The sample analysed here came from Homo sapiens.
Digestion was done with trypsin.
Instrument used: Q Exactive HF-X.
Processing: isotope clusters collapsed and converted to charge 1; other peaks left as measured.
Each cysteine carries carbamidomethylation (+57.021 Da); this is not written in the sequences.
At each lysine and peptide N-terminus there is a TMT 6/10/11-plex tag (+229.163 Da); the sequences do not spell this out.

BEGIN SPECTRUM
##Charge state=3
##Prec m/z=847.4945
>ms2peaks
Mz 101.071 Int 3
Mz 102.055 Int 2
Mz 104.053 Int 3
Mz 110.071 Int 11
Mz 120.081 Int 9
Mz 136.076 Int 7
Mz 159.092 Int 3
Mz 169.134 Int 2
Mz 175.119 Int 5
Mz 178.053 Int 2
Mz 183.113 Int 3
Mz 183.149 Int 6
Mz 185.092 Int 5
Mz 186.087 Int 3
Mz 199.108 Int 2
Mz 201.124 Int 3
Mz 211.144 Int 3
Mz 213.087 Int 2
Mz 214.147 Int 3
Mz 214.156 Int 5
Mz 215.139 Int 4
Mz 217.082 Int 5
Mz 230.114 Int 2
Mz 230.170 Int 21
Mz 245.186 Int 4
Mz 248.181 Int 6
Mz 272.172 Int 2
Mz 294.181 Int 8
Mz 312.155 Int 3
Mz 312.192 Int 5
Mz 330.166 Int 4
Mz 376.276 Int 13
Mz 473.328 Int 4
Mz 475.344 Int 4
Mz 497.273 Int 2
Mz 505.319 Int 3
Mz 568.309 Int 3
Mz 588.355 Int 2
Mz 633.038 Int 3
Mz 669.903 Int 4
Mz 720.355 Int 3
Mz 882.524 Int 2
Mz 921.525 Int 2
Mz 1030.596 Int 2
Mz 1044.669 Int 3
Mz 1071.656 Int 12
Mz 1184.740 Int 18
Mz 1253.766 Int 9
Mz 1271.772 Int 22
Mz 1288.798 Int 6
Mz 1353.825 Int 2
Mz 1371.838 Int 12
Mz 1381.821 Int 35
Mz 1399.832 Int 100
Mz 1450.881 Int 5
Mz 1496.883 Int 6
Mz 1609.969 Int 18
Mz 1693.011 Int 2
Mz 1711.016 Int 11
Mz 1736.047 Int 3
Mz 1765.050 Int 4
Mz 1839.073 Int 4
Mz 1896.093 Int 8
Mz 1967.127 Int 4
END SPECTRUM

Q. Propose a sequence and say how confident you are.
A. {"GKVQAELSQPLTAGGAISELL": 0.99}

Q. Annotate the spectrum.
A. 101.071 = immonium Q, 102.055 = immonium E, 183.113 = int. LS-H2O, 183.149 = int. PL-CO, 186.087 = int. AGG, 201.124 = int. LS, 211.144 = int. PL, 215.139 = int. LT, 217.082 = int. SE, 230.114 = int. TAG, 230.170 = whole tag, 245.186 = y2, 294.181 = int. PLT-H2O, 312.155 = int. ELS-H2O, 312.192 = int. PLT, 330.166 = int. ELS, 497.273 = int. PLTAGG, 882.524 = b13-H2O²⁺, 1071.656 = b6, 1184.740 = b7, 1253.766 = b8-H2O, 1271.772 = b8, 1371.838 = a9, 1381.821 = b9-H2O, 1399.832 = b9, 1496.883 = b10, 1609.969 = b11, 1693.011 = b12-H2O, 1711.016 = b12, 1839.073 = b14, 1896.093 = b15, 1967.127 = b16

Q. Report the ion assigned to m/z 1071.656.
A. Peak m/z 1071.656 -> b6: the first 6 residues (GKVQAE), charge 1+.

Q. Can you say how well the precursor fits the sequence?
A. The calculated value is m/z 847.4948, and the resulting error is -0.4 ppm.

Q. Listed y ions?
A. y2.

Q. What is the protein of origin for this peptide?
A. Retinoblastoma-binding protein 5 (RBBP5, Q15291), residues 518 to 538.